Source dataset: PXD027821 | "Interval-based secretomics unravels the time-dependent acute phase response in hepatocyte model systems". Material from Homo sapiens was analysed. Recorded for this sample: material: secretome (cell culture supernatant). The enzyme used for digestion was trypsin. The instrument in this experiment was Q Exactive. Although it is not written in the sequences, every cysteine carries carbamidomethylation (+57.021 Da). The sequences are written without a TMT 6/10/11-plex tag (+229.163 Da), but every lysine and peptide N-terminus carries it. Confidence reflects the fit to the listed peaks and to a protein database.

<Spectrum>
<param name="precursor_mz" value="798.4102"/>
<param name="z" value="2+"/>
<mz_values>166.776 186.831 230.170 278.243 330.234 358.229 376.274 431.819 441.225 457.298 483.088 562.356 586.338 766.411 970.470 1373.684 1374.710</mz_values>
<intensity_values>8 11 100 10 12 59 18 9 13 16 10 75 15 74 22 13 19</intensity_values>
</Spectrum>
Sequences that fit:
- QVEGM[+15.9949]EDWK (99%)
Modified residues: oxidation on M5; Theoretical neutral mass: 1594.8067 Da; Bonds covered: 5 of 8; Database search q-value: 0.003; Species: Homo sapiens; Precursor neutral mass: 1594.806 Da
Fragment annotation:
y1	376.274
y2	562.356
b1	358.229
b2	457.298
b3	586.338
b7-CH4SO	970.470
a1	330.234
parent-CH4SO++	766.411
intact tag	230.170